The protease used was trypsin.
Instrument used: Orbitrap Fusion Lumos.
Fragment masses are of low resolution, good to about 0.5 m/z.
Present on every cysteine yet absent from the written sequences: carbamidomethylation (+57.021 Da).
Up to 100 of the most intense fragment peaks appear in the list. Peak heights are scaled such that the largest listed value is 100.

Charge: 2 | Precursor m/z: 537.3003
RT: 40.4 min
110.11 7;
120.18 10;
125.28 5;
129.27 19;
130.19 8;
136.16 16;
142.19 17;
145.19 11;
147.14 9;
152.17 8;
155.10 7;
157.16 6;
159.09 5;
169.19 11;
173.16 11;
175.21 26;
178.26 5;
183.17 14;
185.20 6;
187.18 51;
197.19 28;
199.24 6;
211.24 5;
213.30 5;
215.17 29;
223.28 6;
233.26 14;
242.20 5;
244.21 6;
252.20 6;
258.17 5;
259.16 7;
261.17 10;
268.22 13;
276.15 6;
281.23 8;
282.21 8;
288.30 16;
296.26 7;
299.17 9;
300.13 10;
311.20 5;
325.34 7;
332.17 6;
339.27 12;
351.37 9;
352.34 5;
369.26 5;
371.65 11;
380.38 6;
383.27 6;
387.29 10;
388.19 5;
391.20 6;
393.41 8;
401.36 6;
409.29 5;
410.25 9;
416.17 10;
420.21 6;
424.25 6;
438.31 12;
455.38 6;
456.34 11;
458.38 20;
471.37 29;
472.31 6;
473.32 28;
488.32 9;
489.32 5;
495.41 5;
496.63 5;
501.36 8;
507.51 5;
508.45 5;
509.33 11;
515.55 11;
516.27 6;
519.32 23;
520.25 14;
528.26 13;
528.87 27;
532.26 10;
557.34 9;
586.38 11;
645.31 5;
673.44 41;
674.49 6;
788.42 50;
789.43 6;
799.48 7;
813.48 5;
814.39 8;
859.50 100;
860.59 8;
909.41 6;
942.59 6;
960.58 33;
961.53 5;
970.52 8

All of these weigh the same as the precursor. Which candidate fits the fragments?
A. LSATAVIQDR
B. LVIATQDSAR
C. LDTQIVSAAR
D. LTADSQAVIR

Answer: D

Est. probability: 0.99
Assigned peaks: 175.21 (y1+), 288.30 (y2+), 387.29 (y3+), 458.38 (y4+), 586.38 (y5+), 673.44 (y6+), 788.42 (y7+), 859.50 (y8+), 960.58 (y9+), 215.17 (b2+), 401.36 (b4+), 488.32 (b5+), 157.16 (y1-H2O+), 369.26 (y3-H2O+), 942.59 (y9-H2O+), 197.19 (b2-H2O+), 268.22 (b3-H2O+), 383.27 (b4-H2O+), 187.18 (a2+), 258.17 (a3+), 528.26 (parent-H2O++), 674.49 (y6+ isotope), 789.43 (y7+ isotope), 860.59 (y8+ isotope), 961.53 (y9+ isotope)